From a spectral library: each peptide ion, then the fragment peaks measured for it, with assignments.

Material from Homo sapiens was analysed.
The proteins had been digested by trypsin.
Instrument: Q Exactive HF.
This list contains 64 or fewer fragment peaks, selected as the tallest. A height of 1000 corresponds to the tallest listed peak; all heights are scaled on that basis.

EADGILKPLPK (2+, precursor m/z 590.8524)
110.072, 341
115.087, 152
120.081, 373
125.072, 72
129.103, 775 y1-H2O
130.087, 185 y1-NH3
136.076, 1000
143.082, 105
143.118, 90
147.113, 340 y1
155.082, 154
157.098, 64
158.093, 97
171.114, 79
173.093, 284 a2
173.129, 706
175.120, 560
182.155, 96
183.077, 170 b2-H2O
183.114, 68
187.144, 101
193.098, 92
197.130, 70
201.088, 89 b2
201.124, 276
202.086, 80
207.113, 94
215.140, 77
226.156, 103 y2-H2O
228.137, 124
231.110, 63
235.110, 68
242.188, 73
244.167, 549 y2
258.147, 65
265.119, 114
278.116, 151
286.142, 85 int(DGI)
306.219, 75
346.178, 80
348.191, 67
350.141, 81
355.125, 89 b4-H2O
391.204, 92
440.216, 123
454.304, 211 y4
468.215, 75 b5-H2O
573.318, 104
574.304, 121
575.316, 72
581.296, 67 b6-H2O
582.399, 81 y5
582.795, 96
618.328, 91
631.354, 77
695.491, 194 y6
738.382, 283
745.390, 67
746.399, 103
834.392, 63
847.431, 207
865.594, 73 y8
909.472, 68
980.639, 105
Assignment confidence: 0.99

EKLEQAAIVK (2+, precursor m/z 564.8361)
110.072, 162
112.088, 41
120.081, 150
129.067, 37
129.103, 1000 y1-H2O
130.087, 153 y1-NH3
133.044, 32
136.076, 92
147.113, 274 y1
157.134, 69
158.093, 61
175.120, 279
180.114, 43
181.098, 33
185.129, 114
191.118, 68
201.124, 35
208.109, 125
209.092, 52
222.125, 81
240.135, 355 b2-H2O
246.156, 70
246.182, 135 y2
256.166, 35 int(AAI)
258.145, 67 b2
270.182, 43
280.167, 45
335.211, 42
343.205, 42
353.221, 71 b3-H2O
359.265, 51 y3
371.237, 73 b3
382.171, 47
400.182, 53 int(EQAA)
430.306, 44 y4
476.253, 38
500.322, 62 y9 2+
501.344, 59 y5
513.271, 122
547.302, 37
555.802, 261
556.782, 57
559.283, 54
570.302, 40
571.305, 41
604.307, 47
626.360, 36
629.407, 74 y6
687.345, 71
691.338, 237
699.365, 34 b6
752.395, 57 b7-H2O
758.446, 203 y7
770.406, 55 b7
796.355, 44
804.424, 112
845.416, 173
865.460, 53
871.530, 231 y8
883.493, 33 b8
903.493, 116
904.479, 83
910.406, 64
944.487, 59
Assignment confidence: 0.99